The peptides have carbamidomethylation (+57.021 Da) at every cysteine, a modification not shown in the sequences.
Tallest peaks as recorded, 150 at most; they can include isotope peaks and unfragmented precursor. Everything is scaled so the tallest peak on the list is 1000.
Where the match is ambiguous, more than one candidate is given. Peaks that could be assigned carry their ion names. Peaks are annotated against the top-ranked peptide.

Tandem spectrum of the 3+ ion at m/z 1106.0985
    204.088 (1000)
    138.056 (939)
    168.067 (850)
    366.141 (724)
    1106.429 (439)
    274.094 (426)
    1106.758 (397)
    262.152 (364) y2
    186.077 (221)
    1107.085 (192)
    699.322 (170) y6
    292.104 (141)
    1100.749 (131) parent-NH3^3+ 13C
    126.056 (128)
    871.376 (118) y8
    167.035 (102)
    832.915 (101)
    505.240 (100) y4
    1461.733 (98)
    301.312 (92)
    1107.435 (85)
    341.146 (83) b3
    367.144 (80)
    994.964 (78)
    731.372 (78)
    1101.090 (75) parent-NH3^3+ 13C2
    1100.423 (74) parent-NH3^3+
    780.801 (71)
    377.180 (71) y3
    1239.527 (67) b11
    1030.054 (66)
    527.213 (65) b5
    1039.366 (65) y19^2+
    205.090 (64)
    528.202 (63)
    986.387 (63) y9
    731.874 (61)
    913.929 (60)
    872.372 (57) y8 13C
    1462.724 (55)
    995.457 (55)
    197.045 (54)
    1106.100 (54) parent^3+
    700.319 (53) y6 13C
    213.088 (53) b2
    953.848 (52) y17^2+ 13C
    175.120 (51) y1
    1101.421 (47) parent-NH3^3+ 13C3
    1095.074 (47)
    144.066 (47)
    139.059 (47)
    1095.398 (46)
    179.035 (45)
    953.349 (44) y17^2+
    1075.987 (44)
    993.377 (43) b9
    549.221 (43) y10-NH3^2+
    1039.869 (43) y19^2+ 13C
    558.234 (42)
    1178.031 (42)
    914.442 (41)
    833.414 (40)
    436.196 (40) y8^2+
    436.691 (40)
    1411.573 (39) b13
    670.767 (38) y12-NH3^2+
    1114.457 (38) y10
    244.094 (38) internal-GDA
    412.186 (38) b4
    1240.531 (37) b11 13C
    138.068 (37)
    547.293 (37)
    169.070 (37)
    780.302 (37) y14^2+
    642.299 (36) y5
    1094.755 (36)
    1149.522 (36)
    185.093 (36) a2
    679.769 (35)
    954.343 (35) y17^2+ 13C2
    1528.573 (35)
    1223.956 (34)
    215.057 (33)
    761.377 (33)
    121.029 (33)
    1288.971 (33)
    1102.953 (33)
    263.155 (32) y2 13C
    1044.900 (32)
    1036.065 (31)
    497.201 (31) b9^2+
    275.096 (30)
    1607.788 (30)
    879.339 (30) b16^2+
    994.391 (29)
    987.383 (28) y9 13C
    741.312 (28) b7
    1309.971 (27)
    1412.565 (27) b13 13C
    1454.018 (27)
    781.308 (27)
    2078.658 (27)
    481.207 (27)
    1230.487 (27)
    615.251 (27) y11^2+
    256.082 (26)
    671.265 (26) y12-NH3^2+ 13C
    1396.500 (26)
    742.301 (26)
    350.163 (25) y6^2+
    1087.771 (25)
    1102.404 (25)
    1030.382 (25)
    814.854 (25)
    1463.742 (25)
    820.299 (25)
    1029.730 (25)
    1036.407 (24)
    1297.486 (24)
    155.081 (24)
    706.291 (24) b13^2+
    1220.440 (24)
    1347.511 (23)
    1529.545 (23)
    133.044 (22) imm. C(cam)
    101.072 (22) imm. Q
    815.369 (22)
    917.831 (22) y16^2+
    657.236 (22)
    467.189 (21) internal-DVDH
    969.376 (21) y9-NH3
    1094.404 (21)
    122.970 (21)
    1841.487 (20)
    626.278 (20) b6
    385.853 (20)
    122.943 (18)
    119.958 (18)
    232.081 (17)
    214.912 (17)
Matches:
#1 PDQADVDHDFVGDACDSDQDQDGDGHQDSR: 99%
Elemental formula: C129H186N42O60S; Mass error: +6.7 ppm; Share of listed intensity explained: 25%; Cleavages seen: 21 of 29; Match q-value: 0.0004; Organism: Homo sapiens; Precursor neutral mass: 3315.274 Da; Cleavage: one end was not made by the enzyme; Order taken from the database: P1-D2, H8-D9, F10-V11, G12-D13, C15-D16, S17-Q19, G23-D24

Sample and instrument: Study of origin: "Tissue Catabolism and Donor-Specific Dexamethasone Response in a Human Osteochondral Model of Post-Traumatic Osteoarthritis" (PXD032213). Sampled organism(s): Homo sapiens. Sample details: material: explant culture medium; clinical group: normal (Collins grade 0-1); treatment: mechanical injury + TNF-alpha/IL-6/sIL-6R; dose: 60% strain impact; 25 ng/mL TNF-alpha + 50 ng/mL IL-6 + 250 ng/mL sIL-6R; time: pooled medium days 3-21; medium: low-glucose phenol red-free DMEM. The protease here was trypsin. Instrument: Q Exactive HF-X; fragmentation: HCD.